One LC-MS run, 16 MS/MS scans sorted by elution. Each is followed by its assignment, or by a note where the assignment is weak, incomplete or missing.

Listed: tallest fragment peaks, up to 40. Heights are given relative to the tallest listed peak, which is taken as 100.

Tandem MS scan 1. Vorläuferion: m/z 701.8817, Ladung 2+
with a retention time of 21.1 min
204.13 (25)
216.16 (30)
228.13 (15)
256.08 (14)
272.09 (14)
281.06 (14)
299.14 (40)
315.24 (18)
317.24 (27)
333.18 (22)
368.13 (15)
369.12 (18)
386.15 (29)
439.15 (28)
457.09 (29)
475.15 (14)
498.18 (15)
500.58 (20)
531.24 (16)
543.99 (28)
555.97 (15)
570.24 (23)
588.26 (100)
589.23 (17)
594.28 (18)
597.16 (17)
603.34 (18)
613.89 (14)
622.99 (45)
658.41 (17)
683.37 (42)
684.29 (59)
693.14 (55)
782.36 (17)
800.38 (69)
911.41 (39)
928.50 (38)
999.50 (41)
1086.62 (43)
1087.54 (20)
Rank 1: SAGTSAQVLGK[Butyryl]EGK
Confidence in the match: probable, 85%
Identified fragments:
y2: 204.13
y3: 333.18
y4: 531.24
y5: 588.26
y7: 800.38
y8: 928.50
y9: 999.50
y9++: 500.58
y10: 1086.62
y10++: 543.99
y11++: 594.28
y12++: 622.99
y13++: 658.41
b3: 216.16
b4: 317.24
b6: 475.15
b7: 603.34
y3-H2O: 315.24
y5-H2O: 570.24
b4-H2O: 299.14
b5-H2O: 386.15
b6-H2O: 457.09
b8-H2O: 684.29
prec-H2O++: 693.14
y5 iso1: 589.23
y10 iso1: 1087.54

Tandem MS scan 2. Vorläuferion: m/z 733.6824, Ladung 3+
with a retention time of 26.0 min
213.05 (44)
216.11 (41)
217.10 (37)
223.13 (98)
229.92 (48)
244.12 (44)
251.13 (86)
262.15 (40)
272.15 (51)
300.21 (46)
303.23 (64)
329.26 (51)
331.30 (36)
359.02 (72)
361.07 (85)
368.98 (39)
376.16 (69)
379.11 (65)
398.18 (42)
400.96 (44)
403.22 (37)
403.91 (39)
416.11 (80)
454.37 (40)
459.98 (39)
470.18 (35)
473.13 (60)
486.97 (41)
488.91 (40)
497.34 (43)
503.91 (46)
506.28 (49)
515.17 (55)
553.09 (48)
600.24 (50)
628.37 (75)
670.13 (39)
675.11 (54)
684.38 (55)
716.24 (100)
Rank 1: no peptide assigned

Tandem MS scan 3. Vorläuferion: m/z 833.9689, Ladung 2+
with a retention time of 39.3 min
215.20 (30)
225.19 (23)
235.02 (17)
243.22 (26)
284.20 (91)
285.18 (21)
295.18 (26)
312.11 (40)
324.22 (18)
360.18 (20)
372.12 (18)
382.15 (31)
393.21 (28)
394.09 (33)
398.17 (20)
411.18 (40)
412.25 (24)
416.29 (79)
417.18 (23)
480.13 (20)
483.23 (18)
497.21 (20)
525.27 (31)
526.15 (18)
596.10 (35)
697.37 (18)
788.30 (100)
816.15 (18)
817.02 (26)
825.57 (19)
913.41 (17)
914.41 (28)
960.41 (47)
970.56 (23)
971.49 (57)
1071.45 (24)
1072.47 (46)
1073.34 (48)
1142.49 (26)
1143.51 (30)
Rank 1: K[Butyryl]IVNATGPWVDQLR
Confidence in the match: probable, 85%
Identified fragments:
y3: 416.29
y7: 913.41
y8: 970.56
y9: 1071.45
y10: 1142.49
b2: 312.11
b3: 411.18
b4: 525.27
b6: 697.37
y3-H2O: 398.17
b2-NH3: 295.18
b3-H2O: 393.21
b3-NH3: 394.09
a2: 284.20
a4: 497.21
y3 iso1: 417.18

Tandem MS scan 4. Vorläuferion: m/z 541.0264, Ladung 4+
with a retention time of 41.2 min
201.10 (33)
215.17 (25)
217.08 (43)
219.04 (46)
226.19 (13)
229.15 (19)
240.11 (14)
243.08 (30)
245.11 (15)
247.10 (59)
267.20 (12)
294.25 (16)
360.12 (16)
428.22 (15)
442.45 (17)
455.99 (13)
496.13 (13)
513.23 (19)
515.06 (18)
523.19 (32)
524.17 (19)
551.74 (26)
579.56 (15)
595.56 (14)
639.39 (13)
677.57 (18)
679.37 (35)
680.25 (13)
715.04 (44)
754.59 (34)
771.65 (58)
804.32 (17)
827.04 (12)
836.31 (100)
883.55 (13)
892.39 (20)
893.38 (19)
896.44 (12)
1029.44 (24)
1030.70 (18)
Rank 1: MDMIELAAEKPKPEFHFK
Confidence in the match: secure, 99%
Identified fragments:
y2: 294.25
y8: 1029.44
y9++: 579.56
y12++: 715.04
y13++: 771.65
y14++: 836.31
y15++: 892.39
y15+++: 595.56
y17+++: 677.57
b2: 247.10
y14-H2O++: 827.04
y15-H2O++: 883.55
b2-H2O: 229.15
b3-H2O: 360.12
a2: 219.04
y11++ or b12++: 679.37
y6 or b7: 804.32

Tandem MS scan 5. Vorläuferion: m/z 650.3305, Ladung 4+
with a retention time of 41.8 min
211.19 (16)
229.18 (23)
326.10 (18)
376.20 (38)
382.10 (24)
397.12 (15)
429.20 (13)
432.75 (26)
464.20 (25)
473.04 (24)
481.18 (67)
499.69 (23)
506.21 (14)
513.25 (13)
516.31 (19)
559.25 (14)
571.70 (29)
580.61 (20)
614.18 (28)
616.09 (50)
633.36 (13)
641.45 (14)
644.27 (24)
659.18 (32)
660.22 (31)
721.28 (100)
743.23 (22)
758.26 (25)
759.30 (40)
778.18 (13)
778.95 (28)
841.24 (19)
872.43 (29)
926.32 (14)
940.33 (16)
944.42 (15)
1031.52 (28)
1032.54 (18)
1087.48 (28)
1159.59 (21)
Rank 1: EDHVYVNSVDPLAQGGTAWSK[Butyryl]VR
Confidence in the match: uncertain, 45%
Identified fragments:
y4: 559.25
y9: 1031.52
y9++: 516.31
y10: 1159.59
y11++: 616.09
y13++: 721.28
b3: 382.10
b4: 481.18
b5: 644.27
b6: 743.23
b7++: 429.20
b8: 944.42
b16++: 841.24
b8-H2O: 926.32
y9 iso1: 1032.54

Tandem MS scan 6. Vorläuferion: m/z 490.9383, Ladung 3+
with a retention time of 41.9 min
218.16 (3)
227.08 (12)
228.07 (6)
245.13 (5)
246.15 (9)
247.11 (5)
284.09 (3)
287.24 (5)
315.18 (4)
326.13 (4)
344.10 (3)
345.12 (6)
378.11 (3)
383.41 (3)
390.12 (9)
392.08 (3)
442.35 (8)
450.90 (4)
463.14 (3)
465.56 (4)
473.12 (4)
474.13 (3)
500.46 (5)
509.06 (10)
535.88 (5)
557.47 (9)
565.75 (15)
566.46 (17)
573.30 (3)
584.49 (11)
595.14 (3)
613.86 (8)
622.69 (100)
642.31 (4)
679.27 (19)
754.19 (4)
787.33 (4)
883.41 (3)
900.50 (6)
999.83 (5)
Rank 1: not identified

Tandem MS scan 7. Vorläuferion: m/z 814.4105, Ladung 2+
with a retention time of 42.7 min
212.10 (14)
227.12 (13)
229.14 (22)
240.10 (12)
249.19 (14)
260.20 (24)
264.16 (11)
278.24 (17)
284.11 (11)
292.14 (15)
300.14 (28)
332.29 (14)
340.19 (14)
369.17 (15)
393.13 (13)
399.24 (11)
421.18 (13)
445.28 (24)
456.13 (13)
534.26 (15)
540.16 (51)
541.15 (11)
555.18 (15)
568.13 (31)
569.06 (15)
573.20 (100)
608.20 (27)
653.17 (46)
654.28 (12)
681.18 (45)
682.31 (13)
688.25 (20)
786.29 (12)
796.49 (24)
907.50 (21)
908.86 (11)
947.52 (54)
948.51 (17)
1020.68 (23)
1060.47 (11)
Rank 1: FED[Dehydrated]GHLPEIYNAIK
Confidence in the match: outside chance, 20%
Could also be: FE[Dehydrated]DGHLPEIYNAIK, outside chance, 15%
Identified fragments, taking the likeliest candidate:
y2: 260.20
y4: 445.28
y5: 608.20
y8: 947.52
y9: 1060.47
b5: 568.13
b6: 681.18
b8: 907.50
a2: 249.19
a5: 540.16
a6: 653.17
b5 iso1: 569.06
b6 iso1: 682.31
y8 iso1: 948.51

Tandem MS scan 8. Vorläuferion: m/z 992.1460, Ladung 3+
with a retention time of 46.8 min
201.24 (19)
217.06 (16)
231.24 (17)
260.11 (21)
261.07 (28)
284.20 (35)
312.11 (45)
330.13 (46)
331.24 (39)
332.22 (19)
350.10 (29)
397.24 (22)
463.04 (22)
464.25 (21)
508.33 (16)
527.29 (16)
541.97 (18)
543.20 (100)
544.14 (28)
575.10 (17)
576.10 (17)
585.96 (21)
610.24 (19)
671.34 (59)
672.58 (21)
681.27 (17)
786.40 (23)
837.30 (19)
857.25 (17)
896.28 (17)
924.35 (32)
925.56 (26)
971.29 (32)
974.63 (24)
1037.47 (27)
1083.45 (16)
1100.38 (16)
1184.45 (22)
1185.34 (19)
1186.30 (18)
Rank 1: LSEMNPDHIFVQFSDNENADKPDALK
Confidence in the match: probable, 90%
Identified fragments:
y2: 260.11
y3: 331.24
y5: 543.20
y6: 671.34
y7: 786.40
y9: 971.29
y10: 1100.38
b3: 330.13
b4++: 231.24
b5: 575.10
b8: 924.35
b9: 1037.47
b10: 1184.45
y10-NH3: 1083.45
b3-H2O: 312.11
y16++ or a8: 896.28
y5 iso1: 544.14
b10 iso1: 1185.34

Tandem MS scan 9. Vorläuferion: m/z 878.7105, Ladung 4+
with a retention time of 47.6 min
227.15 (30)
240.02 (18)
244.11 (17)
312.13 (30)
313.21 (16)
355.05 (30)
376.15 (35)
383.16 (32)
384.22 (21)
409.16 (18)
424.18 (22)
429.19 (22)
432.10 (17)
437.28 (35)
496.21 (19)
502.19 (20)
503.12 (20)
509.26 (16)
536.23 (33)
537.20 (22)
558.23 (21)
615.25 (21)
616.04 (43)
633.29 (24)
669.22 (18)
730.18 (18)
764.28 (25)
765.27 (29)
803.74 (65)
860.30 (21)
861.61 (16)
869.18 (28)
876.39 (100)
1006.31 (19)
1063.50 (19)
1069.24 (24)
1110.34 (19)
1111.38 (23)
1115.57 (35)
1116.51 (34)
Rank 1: VAEHVLDEIGITSNKN[Deamidated]AIPYDPEKPFVTSGIR at M+1
Confidence in the match: uncertain, 45%
Could also be: VAEHVLDEIGITSN[Deamidated]KNAIPYDPEKPFVTSGIR at M+1, uncertain, 40%
Identified fragments, taking the likeliest candidate:
y4: 432.10
y8: 876.39
y11++: 616.04
b4: 437.28
b5: 536.23
b7: 764.28
b7++: 383.16
b9: 1006.31
b10: 1063.50
b16++: 861.61
y6-NH3: 615.25
a4: 409.16
b15++ or y14++: 803.74

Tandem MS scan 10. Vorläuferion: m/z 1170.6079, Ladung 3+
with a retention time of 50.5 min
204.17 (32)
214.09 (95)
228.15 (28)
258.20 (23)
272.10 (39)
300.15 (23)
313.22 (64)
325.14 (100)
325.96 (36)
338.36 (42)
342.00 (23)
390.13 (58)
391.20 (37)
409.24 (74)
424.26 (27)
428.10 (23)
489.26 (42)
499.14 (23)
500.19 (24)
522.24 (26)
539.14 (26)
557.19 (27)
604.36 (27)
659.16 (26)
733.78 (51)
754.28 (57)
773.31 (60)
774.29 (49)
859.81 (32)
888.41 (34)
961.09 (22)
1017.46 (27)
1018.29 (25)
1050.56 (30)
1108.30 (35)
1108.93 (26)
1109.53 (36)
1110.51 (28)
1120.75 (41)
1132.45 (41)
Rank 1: NVVWVRPVVAGSEPVQVNIGLYDEDGGHIAYR at M+1
Confidence in the match: probable, 85%
Identified fragments:
y2: 338.36
y3: 409.24
y4: 522.24
y5: 659.16
y7: 773.31
y8: 888.41
y9: 1017.46
y10: 1132.45
b2: 214.09
b3: 313.22
b4: 499.14
b6: 754.28
b10: 1120.75
b16++: 859.81

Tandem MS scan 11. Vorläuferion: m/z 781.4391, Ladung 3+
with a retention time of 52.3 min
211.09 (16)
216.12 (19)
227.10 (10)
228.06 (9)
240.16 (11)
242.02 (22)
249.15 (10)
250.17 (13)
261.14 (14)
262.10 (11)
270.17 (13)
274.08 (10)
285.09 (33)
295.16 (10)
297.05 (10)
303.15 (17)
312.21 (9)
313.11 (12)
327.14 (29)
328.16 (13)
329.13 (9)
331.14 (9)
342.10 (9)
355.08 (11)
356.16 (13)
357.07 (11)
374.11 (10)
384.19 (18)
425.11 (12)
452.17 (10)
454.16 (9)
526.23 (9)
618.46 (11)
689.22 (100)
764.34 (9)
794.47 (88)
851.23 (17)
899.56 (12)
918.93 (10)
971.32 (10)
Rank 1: SGASVSGPIPLPTEK[Butyryl]SVYTILR
Confidence in the match: outside chance, 35%
Identified fragments:
y6: 764.34
y11++: 689.22
y17++: 971.32
b3: 216.12
b4: 303.15
y2-H2O: 270.17
b4-H2O: 285.09
b5-H2O or y3-NH3: 384.19

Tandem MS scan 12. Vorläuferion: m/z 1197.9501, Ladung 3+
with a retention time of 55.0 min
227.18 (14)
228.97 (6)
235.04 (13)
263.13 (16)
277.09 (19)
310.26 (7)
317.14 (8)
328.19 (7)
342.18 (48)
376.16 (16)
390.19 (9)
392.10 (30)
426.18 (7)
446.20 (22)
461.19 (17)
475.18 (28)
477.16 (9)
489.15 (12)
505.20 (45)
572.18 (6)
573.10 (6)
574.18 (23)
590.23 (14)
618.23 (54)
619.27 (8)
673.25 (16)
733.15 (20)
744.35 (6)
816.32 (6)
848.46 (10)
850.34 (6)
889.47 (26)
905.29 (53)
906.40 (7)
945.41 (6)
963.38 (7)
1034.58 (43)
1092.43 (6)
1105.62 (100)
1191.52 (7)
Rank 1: LLEEGIQPPDGPTSLGNSKATLNGALLM[Oxidation]APIWDR[Deamidated]
Confidence in the match: uncertain, 40%
Could also be: WGTVEEEALFGIDVHHQTLGIIGMGRIGEQAAR at M+1, outside chance, 5%
Identified fragments, taking the likeliest candidate:
y3: 477.16
y4: 590.23
y7: 905.29
b2: 227.18
b10: 1092.43
y4-H2O: 572.18
a3: 328.19
y7 iso1: 906.40

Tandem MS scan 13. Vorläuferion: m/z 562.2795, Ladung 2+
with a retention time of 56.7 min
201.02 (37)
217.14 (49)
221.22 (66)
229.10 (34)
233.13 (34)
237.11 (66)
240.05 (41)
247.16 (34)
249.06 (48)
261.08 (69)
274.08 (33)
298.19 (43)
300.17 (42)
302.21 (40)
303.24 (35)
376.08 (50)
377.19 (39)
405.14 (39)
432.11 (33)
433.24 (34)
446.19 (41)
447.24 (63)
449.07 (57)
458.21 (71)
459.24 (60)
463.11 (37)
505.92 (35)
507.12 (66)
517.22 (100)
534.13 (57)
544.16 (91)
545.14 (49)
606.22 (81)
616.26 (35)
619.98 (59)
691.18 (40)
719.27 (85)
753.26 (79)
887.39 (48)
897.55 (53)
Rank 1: LPDYMVPAAF
Confidence in the match: outside chance, 35%
Identified fragments:
y2: 237.11
y4: 405.14
b6: 719.27
b8: 887.39
a3: 298.19

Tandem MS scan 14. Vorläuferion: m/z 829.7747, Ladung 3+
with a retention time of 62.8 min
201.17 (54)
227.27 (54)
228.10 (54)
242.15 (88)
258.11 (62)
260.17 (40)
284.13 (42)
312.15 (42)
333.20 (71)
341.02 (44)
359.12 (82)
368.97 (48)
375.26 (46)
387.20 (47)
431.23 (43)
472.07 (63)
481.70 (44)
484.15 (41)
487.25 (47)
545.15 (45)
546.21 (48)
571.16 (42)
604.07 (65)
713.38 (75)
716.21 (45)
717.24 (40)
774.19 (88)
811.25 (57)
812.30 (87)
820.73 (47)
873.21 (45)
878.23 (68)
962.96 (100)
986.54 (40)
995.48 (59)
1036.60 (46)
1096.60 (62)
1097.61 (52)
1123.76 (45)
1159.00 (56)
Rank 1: no confident match

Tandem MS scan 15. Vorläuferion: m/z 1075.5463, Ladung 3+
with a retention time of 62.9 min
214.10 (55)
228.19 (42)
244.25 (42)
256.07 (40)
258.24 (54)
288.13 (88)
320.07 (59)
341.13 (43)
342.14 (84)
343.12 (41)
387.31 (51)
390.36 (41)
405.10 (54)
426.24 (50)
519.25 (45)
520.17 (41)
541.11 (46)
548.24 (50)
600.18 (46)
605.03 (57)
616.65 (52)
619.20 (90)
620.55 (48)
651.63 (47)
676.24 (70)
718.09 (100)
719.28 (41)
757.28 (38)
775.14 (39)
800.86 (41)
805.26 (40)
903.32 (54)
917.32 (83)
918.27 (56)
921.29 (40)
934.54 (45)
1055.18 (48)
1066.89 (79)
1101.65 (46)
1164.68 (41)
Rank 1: EK[Butyryl]GYAVGQFNLNNLEFTQAILQAAEEEK
Confidence in the match: outside chance, 30%
Identified fragments:
y3: 405.10
y5: 605.03
y6: 676.24
y8: 917.32
b4: 548.24
b5: 619.20
b8: 903.32
b7-H2O: 757.28
y8 iso1: 918.27

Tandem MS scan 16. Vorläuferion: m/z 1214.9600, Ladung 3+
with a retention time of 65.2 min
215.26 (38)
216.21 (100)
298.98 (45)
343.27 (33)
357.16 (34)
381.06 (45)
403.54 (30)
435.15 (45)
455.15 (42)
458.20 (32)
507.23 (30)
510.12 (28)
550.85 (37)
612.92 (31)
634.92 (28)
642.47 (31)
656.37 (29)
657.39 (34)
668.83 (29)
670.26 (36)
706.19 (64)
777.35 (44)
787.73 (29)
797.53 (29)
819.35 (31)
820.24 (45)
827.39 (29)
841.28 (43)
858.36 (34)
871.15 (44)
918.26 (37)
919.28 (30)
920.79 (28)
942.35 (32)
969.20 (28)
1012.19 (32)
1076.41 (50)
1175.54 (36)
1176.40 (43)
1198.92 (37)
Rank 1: EISKPIEGKESIAQVAAISAADEEVGSLIAEAMER at M+1
Confidence in the match: probable, 90%
Identified fragments:
y3: 435.15
y6: 706.19
y7: 819.35
y9++: 510.12
y10: 1076.41
y11: 1175.54
b4: 458.20
b7: 797.53
b12++: 656.37
b20++: 1012.19

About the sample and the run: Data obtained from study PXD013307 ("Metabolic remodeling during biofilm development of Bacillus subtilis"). The sample is from Bacillus subtilis subsp. subtilis NCIB 3610 = ATCC 6051 = DSM 10. Sample conditions: strain: NCIB 3610; material: pellicle biofilm cells; time: 28 h. Protease for the digest: trypsin. Fragmentation mode: HCD. The fragment scans are low resolution (about ±0.5 m/z).